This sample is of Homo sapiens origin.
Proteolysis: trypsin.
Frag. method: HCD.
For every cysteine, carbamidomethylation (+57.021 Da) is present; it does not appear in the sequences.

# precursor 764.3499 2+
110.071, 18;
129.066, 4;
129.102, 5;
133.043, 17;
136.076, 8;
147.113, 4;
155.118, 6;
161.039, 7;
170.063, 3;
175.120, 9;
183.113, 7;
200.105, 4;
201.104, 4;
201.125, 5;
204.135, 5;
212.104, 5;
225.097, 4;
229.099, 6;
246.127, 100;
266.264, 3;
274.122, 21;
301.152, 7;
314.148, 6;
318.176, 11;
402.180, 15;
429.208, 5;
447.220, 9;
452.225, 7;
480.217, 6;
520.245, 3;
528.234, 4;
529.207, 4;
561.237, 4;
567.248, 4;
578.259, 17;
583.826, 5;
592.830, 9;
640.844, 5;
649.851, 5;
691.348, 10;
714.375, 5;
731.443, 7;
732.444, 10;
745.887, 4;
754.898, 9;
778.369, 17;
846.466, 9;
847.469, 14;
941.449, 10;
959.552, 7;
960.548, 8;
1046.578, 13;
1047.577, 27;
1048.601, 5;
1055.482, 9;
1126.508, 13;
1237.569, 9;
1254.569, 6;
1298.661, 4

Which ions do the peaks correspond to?
129.102 → y1-H2O
133.043 → a1
136.076 → imm(Y)
147.113 → y1
183.113 → SL-H2O internal
200.105 → QA internal
201.125 → SL internal
204.135 → y2
246.127 → a2
274.122 → b2
301.152 → y3-NH3
314.148 → QAN internal
318.176 → y3
402.180 → b3
429.208 → y4-H2O
447.220 → y4
561.237 → y5-NH3
578.259 → y5
691.348 → y6
778.369 → y7
941.449 → y8
1055.482 → y9
1126.508 → y10
1237.569 → y11-NH3
1254.569 → y11

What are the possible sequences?
CIQANYSLMENGK
Probability: 99%

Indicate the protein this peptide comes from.
Apolipoprotein D (APOD, P05090), residues 61 to 73.

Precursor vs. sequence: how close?
The calculated m/z is 764.3502, so the error is -0.3 ppm.

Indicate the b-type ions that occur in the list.
b2 and b3.